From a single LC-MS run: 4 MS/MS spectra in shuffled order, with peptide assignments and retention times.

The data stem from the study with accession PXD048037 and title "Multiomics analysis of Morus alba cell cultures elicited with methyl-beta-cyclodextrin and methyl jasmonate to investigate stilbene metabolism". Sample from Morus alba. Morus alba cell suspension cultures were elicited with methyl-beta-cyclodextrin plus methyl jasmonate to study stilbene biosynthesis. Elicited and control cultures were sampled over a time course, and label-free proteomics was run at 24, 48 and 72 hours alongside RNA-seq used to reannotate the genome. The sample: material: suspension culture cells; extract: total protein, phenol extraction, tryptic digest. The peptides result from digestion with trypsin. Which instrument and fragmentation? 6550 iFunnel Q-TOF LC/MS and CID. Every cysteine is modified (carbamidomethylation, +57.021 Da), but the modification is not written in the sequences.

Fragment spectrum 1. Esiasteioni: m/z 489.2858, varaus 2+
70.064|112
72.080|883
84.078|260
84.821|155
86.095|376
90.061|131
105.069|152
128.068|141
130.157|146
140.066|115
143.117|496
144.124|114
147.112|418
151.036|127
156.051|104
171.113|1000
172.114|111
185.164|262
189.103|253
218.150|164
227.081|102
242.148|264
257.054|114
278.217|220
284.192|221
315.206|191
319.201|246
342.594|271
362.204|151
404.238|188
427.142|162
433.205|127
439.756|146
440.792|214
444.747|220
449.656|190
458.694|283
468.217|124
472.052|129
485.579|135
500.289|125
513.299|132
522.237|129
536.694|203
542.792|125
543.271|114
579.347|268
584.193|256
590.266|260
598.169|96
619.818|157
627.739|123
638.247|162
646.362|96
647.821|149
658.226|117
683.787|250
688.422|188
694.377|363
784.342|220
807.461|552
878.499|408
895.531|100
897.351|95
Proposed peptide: VAIDIFTAK
Reliability: secure, 99%
Next best: nothing close
Fragment ions: 72.080 is immonium V, 86.095 is immonium L/I, 143.117 is a_2, 147.112 is y_1, 171.113 is b_2, 218.150 is y_2, 284.192 is b_3, 319.201 is y_3, 404.238 is y_7++, 439.756 is y_8++, 579.347 is y_5, 694.377 is y_6, 807.461 is y_7, 878.499 is y_8
tR = 66.3 min

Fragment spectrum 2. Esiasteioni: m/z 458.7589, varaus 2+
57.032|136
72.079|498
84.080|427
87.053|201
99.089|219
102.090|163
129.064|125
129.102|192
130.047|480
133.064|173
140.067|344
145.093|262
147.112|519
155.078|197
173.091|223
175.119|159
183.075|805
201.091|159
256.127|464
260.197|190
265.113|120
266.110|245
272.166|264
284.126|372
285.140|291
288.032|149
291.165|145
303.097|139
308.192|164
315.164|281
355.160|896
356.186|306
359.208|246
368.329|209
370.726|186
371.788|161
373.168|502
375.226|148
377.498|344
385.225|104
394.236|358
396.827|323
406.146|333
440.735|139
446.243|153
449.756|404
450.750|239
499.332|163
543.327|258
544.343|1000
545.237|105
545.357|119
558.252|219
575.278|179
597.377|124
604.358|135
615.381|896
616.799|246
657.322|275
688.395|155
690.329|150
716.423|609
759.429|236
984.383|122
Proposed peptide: (fo)-TATAGQVIK
Reliability: probable, 90%
Next best: nothing close
Fragment ions: 72.079 is immonium V, 84.080 is immonium K-NH3, 129.064 is AG internal, 129.102 is y_1-H2O, 130.047 is b_1, 147.112 is y_1, 173.091 is a_2, 183.075 is b_2-H2O, 260.197 is y_2, 284.126 is b_3-H2O, 308.192 is y_6++, 355.160 is b_4-H2O, 373.168 is b_4, 385.225 is y_8-H2O++, 394.236 is y_8++, 449.756 is precursor-H2O++, 544.343 is y_5, 558.252 is b_6, 615.381 is y_6, 657.322 is b_7, 716.423 is y_7
tR = 30.8 min

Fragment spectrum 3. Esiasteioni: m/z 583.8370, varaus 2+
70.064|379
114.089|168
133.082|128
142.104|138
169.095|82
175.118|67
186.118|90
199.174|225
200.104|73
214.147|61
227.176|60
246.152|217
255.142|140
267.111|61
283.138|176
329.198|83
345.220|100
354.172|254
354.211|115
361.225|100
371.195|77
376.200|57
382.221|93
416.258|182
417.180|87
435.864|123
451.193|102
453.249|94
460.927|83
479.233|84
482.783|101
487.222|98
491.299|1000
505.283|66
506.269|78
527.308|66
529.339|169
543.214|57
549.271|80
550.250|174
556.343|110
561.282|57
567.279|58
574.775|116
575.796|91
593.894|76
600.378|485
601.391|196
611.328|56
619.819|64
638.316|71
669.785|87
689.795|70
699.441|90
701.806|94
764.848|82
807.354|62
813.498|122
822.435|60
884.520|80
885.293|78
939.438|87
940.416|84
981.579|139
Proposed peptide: GGAPANVAIAVAR
Reliability: secure, 99%
Next best: nothing close
Fragment ions: 70.064 is immonium P, 169.095 is AP internal, 175.118 is y_1, 246.152 is y_2, 255.142 is a_4, 283.138 is b_4, 345.220 is y_3, 354.172 is b_5, 416.258 is y_4, 451.193 is b_6-NH3, 482.783 is y_10-NH3++, 491.299 is y_10++, 529.339 is y_5, 549.271 is b_7-H2O, 550.250 is b_7-NH3, 567.279 is b_7, 600.378 is y_6, 638.316 is b_8, 699.441 is y_7, 813.498 is y_8, 822.435 is b_10, 884.520 is y_9, 981.579 is y_10
tR = 45.7 min

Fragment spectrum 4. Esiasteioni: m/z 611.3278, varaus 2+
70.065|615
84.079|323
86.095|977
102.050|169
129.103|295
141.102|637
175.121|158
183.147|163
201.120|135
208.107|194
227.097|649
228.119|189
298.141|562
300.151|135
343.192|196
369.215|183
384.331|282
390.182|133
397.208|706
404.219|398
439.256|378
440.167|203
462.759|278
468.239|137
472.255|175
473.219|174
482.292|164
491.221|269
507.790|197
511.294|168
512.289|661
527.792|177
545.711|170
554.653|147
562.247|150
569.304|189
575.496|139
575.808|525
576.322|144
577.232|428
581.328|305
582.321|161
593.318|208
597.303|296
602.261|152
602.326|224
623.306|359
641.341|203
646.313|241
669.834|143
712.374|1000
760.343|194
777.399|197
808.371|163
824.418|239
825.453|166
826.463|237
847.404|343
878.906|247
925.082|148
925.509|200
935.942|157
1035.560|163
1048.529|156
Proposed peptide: APEVIAEHTVR
Reliability: probable, 90%
Next best: nothing close
Fragment ions: 70.065 is immonium P, 86.095 is immonium L/I, 141.102 is a_2, 175.121 is y_1, 298.141 is b_3, 369.215 is a_4, 397.208 is b_4, 439.256 is PEVI internal, 462.759 is y_8++, 512.289 is y_4, 575.808 is y_10++, 581.328 is b_6, 602.326 is precursor-H2O++, 641.341 is y_5, 712.374 is y_6, 825.453 is y_7, 1035.560 is y_9-H2O
tR = 40.9 min